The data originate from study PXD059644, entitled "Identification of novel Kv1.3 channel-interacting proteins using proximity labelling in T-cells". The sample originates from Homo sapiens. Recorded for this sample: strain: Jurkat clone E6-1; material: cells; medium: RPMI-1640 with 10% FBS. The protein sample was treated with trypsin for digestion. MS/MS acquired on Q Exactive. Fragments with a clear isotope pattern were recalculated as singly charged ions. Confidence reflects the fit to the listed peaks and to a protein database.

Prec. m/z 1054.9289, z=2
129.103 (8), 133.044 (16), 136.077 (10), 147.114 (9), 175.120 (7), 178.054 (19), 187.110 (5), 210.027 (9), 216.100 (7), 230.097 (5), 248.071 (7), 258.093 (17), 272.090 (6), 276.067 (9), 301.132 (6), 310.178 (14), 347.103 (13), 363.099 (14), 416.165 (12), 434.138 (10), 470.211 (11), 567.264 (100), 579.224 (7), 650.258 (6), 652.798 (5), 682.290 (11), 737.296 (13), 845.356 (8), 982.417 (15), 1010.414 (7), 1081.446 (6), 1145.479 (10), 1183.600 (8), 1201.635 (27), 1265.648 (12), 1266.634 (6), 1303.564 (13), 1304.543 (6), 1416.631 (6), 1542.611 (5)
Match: VSC(+57.02)DAC(+57.02)LSAYHYDPC(+57.02)YK - 99%
Precursor error: -0.3 ppm
Explained intensity: 65%
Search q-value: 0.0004
Protein: Spermatogenesis-associated protein 2 (SPATA2, Q9UM82)
Ion assignments: y1 147.114; y2 310.178; y3 470.211; y4 567.264; y5 682.290; y6 845.356; y7 982.417; y8 1145.479; y11 1416.631; b2 187.110; b13 1542.611; y1-H2O 129.103; internal PC(+57.02)-CO 230.097; internal SC(+57.02) 248.071; internal PC(+57.02) 258.093; internal C(+57.02)D 276.067; internal YH 301.132; internal C(+57.02)DA 347.103; internal SC(+57.02)D 363.099; internal SC(+57.02)DA 434.138; internal YHYD 579.224; C(cam) immonium 133.044; Y immonium 136.077